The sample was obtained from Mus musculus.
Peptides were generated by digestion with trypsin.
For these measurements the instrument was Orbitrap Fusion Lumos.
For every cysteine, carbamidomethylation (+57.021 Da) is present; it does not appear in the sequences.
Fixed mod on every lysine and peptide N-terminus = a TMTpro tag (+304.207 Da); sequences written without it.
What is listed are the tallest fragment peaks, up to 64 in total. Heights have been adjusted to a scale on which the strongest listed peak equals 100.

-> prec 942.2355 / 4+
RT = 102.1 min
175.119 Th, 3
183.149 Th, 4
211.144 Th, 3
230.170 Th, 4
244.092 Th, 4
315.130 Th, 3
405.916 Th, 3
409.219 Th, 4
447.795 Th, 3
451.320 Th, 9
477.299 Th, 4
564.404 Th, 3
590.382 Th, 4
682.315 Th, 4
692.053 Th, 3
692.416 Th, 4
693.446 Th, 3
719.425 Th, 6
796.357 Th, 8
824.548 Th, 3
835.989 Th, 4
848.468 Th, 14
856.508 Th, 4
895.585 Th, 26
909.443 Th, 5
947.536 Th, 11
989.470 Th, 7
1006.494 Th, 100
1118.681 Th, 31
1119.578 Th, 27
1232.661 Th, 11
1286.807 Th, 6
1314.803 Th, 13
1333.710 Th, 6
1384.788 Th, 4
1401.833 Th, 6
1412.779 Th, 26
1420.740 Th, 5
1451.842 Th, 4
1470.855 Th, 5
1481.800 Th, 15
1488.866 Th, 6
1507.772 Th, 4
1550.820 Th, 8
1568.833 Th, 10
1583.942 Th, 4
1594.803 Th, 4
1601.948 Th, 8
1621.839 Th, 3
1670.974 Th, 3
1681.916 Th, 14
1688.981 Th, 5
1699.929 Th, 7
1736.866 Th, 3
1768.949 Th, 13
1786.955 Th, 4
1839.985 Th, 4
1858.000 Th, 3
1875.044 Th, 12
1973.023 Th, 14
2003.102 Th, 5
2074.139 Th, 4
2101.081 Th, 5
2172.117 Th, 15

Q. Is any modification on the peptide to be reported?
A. The answer is yes: phosphorylation on S6.

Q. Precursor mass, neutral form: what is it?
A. Taking the proton mass 1.00728 off the m/z and then multiplying by 4 gives 3764.913 Da.

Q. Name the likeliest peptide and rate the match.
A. SKAPGS[Phospho]PVSSLSADQASSSTLLPLNSGEFSR
Confidence in the match: very strong, 98%

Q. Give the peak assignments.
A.
- y9+, 1006.494
- b6-H3PO4+, 1118.681
- y10+, 1119.578
- b3+, 895.585
- b8+, 1412.779
- b9-H2O+, 1481.800
- b16+, 2172.117
- b11-H2O+, 1681.916
- b14+, 1973.023
- b8-H3PO4+, 1314.803
- b12-H2O+, 1768.949
- b14-H3PO4+, 1875.044
- y11+, 1232.661
- b10-H2O+, 1568.833
- y7+, 796.357
- b11-H3PO4+, 1601.948
- b11+, 1699.929
- y9-NH3+, 989.470
- y12+, 1333.710
- b10-H3PO4+, 1488.866
- b9-H3PO4+, 1401.833
- y13+, 1420.740
- b12-H3PO4+, 1688.981
- b15+, 2101.081
- y8+, 909.443
- b15-H3PO4+, 2003.102
- a8+, 1384.788
- y6+, 682.315
- b16-H3PO4+, 2074.139
- y15+, 1594.803
- DQ internal, 244.092
- y14+, 1507.772
- b12+, 1786.955
- b13-H2O+, 1839.985
- LP-CO internal, 183.149
- y3+, 409.219
- b13+, 1858.000
- b2+, 824.548
- y1+, 175.119
- ADQ internal, 315.130
- LP internal, 211.144

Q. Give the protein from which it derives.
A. Tether containing UBX domain for GLUT4 (Aspscr1, Q8VBT9), residues 188 to 218.